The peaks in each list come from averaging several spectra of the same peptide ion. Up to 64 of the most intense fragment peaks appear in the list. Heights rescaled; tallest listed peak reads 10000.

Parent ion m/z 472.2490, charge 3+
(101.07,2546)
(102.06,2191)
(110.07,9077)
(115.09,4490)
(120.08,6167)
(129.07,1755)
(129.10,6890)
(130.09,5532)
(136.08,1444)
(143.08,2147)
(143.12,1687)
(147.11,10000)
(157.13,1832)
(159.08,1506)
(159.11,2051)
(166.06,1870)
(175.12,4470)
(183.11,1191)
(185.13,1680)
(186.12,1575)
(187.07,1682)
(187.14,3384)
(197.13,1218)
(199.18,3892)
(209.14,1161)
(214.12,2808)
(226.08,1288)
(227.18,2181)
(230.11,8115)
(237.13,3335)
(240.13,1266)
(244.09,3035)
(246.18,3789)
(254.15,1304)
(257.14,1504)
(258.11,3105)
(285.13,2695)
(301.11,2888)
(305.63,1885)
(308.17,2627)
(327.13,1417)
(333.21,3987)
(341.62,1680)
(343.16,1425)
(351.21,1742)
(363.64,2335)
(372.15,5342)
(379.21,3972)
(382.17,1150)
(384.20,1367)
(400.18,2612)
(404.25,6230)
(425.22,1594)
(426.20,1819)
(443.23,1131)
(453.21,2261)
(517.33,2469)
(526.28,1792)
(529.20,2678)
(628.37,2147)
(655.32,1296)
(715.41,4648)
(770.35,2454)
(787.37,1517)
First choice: AAVHFEDQLASVK [99%]
Modified residues: none; Theoretical neutral mass: 1413.7252 Da; Bonds covered: 10 of 12; Protein match: Isocitrate lyase (aceA, P0A9G6)
Matched peaks: imm. Q = 101.07, imm. E = 102.06, imm. H = 110.07, a2 = 115.09, imm. F = 120.08, y1-H2O = 129.10, y1-NH3 = 130.09, b2 = 143.08, y1 = 147.11, y2 = 246.18, internal AVH = 308.17, y3 = 333.21, a4 = 351.21, b4 = 379.21, internal VHF = 384.20, y4 = 404.25, y5 = 517.33, b5 = 526.28, internal HFED = 529.20, y6-NH3 = 628.37, b6 = 655.32, b7 = 770.35

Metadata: The sample was prepared from Escherichia coli. Fragmentation type: HCD.